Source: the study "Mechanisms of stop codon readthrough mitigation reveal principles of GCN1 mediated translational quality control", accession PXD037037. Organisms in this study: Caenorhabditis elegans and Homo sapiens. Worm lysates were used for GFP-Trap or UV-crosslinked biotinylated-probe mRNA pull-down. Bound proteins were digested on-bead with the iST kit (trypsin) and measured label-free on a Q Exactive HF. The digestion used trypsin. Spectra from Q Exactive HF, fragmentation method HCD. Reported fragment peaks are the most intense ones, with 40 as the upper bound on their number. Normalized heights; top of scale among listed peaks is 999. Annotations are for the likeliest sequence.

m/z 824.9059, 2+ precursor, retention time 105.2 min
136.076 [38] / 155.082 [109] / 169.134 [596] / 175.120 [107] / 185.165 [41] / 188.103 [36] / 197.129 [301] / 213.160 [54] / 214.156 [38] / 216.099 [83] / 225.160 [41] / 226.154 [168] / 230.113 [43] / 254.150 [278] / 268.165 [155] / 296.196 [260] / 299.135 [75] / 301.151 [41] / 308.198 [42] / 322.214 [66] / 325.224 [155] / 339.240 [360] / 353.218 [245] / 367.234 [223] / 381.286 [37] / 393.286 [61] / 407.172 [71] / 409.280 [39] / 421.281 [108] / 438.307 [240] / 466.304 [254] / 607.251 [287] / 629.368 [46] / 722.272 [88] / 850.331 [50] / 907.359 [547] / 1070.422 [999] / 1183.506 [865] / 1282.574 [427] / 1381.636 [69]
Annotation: -
Top hit: none found
Measured neutral mass: 1647.797 Da